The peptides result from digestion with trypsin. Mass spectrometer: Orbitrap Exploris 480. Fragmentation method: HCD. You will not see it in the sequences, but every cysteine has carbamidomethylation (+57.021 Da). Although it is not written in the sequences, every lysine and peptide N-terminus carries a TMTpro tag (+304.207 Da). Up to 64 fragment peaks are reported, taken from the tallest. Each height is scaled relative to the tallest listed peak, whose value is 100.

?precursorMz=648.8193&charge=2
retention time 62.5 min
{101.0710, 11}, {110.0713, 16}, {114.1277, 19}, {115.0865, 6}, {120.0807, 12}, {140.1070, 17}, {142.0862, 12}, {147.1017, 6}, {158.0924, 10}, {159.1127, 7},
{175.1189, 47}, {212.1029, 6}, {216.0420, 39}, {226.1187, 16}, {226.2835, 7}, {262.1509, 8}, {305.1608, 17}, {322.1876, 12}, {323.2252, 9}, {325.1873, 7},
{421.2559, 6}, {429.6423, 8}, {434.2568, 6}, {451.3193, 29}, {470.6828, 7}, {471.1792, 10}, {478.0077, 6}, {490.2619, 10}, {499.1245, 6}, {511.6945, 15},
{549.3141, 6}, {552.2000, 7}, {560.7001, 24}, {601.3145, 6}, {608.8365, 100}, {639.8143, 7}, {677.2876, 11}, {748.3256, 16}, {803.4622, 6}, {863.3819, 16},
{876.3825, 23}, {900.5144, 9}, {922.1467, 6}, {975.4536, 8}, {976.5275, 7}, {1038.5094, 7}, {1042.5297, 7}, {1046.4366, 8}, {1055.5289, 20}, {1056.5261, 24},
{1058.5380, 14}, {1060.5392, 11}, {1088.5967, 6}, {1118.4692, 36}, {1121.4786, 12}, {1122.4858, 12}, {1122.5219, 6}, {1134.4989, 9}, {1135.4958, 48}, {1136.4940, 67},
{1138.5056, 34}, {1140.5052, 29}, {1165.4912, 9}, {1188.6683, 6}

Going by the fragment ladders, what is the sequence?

Neutral precursor mass: 1295.624 Da, from m/z 648.8193 at charge 2+.

The y-ion series, read from the C-terminus, with a start of 19.018 (water plus a proton):
y1 175.1189: +156.1011 = R
y2 322.1876: +147.0687 = F
y3 421.2559: +99.0683 = V
y4 549.3141: +128.0582 = Q
y? 863.3819: +314.0678 = residues not identified by this step
Final y -> MH+: 433.25 = E with the terminal +304.21

The b series goes from the N-terminus, and its starting value is a proton (1.007):
b1 434.2568: +433.2495 = E with the terminal +304.21
b2 677.2876: +243.0308 = Y(+79.97)
b3 748.3256: +71.0380 = A
b4 876.3825: +128.0569 = Q
b5 975.4536: +99.0711 = V
b6 1122.5219: +147.0683 = F
Gap from the last b ion to MH+ - H2O: 156.10 = R

Assigned peptide EY(+79.97)AQVFR, theoretical mass 1295.624 Da.

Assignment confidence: high
Ion assignments:
- 101.0710: imm. Q
- 120.0807: imm. F
- 158.0924: y1-17
- 175.1189: y1
- 216.0420: imm. Y(ph)
- 305.1608: y2-17
- 322.1876: y2
- 421.2559: y3
- 434.2568: b1
- 549.3141: y4
- 639.8143: precursor-18^2
- 677.2876: b2
- 748.3256: b3
- 863.3819: y6
- 876.3825: b4
- 975.4536: b5
- 1122.5219: b6